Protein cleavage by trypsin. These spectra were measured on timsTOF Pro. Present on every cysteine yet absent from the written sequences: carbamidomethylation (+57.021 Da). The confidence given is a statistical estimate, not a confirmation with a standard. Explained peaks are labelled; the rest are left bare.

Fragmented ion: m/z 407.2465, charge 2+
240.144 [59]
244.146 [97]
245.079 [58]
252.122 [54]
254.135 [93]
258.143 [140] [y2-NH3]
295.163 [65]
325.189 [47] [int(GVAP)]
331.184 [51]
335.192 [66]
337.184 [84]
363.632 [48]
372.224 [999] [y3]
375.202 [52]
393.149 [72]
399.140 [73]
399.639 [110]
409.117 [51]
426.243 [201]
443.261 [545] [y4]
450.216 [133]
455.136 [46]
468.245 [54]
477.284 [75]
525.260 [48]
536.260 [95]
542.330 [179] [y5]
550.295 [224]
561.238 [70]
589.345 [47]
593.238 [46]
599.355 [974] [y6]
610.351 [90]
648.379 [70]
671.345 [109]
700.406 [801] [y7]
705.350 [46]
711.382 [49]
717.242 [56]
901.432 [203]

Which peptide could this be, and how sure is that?
LTGVAPQK, 99%

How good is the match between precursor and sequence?
The deviation from the calculated m/z of 407.2451 is +3.5 ppm.

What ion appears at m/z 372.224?
m/z 372.224 represents y3, namely the last 3 residues (PQK), charge 1+.

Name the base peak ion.
The peak at m/z 372.224 is y3: the last 3 residues (PQK), charge 1+.

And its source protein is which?
Iron complex outermembrane recepter protein (SAMN05444388_103414, A0A1M5LCE9), residues 581 to 588.